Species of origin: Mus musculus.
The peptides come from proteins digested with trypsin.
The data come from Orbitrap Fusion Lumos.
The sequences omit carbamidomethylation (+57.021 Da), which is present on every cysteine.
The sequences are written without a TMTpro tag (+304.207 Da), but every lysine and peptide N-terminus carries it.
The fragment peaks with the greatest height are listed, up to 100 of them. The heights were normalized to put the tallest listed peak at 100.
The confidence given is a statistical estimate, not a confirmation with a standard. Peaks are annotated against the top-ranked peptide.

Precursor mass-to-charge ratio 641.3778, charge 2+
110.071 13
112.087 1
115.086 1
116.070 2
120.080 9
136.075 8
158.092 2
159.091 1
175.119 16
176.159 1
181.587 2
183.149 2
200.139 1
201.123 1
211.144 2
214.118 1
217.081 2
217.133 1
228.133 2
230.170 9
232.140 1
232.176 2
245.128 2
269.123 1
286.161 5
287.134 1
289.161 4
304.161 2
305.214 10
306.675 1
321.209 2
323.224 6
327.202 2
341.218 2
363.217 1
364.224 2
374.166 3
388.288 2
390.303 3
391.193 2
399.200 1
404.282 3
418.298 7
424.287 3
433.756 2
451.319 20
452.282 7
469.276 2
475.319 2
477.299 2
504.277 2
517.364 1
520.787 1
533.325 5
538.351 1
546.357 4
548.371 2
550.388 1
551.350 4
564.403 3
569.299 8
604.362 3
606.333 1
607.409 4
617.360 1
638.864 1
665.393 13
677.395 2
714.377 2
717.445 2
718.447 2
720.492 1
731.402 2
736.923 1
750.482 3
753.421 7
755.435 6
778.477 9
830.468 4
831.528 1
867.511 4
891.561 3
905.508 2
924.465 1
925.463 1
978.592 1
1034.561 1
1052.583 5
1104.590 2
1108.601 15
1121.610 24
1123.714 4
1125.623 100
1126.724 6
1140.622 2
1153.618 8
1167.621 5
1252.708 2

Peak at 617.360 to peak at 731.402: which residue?
The peaks are 114.042 apart, matching asparagine (N) with residue mass 114.043.

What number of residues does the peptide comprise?
Its length is 8 residues.

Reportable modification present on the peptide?
No, nothing to report.

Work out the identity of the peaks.
175.119: y1, 665.393: b3, 305.214: tag ion, 778.477: b4, 120.080: F immonium, 452.282: b1, 551.350: b2, 830.468: y7, 891.561: b5, 424.287: a1, 750.482: a4, 374.166: y3-NH3, 731.402: y6, 158.092: y1-NH3, 391.193: y3, 304.161: y2, 504.277: y4, 714.377: y6-NH3, 617.360: y5, 287.134: y2-NH3, 112.087: R-NH3 immonium, 978.592: b6

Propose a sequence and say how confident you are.
FVNLISER
How sure: confident

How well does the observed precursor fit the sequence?
theoretical_mz=641.3779; error=-0.2 ppm.